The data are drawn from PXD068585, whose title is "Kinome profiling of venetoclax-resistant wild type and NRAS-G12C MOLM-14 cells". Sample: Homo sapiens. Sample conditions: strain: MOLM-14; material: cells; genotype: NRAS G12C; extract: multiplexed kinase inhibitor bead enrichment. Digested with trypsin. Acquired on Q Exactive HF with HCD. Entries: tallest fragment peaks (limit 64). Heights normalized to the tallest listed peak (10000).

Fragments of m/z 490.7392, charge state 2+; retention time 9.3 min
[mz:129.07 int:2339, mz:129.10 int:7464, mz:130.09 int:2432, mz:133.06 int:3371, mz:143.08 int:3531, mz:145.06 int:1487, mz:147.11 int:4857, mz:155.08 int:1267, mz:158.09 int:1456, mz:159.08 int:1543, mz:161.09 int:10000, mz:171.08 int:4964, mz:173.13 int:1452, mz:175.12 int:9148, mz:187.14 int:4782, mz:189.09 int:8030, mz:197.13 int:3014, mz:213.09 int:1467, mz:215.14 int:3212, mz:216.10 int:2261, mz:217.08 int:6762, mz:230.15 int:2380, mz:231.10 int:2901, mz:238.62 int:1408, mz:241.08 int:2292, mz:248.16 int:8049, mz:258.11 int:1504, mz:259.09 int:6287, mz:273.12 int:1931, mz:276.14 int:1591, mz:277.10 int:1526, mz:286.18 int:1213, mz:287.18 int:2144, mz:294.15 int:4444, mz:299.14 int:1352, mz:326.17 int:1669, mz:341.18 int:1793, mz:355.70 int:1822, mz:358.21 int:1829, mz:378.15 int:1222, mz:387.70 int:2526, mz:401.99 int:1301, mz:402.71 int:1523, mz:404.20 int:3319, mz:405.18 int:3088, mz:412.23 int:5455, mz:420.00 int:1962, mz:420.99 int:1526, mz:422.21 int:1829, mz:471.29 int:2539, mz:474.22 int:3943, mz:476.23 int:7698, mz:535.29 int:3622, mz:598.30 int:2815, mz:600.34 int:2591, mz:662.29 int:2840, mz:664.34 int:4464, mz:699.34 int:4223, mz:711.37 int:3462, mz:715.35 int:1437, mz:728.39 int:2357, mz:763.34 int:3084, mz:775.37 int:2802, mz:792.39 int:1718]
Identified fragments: y1 +K = 147.11 | y2 +M[Oxidation] = 294.15 | y3 +Q = 422.21 | y4 +I = 535.29 | y5 +E = 664.34 | y6 +Q = 792.39 | b2 +TS = 189.09 | y1-H2O = 129.10 | y1-NH3 = 130.09 | y2-CH4SO = 230.15 | y2-H2O = 276.14 | y3-CH4SO = 358.21 | y3-H2O = 404.20 | y3-NH3 = 405.18 | y4-CH4SO = 471.29 | y5-CH4SO = 600.34 | y6-CH4SO = 728.39 | y6-NH3 = 775.37 | y6-H2O^2+ = 387.70 | b2-H2O = 171.08 | b3-H2O = 299.14 | a2 = 161.09
Putative IDs:
#1 TSQEIQM[Oxidation]K: about even
#2 TSQELQM[Oxidation]K: about even
Leucine and isoleucine cannot be told apart here.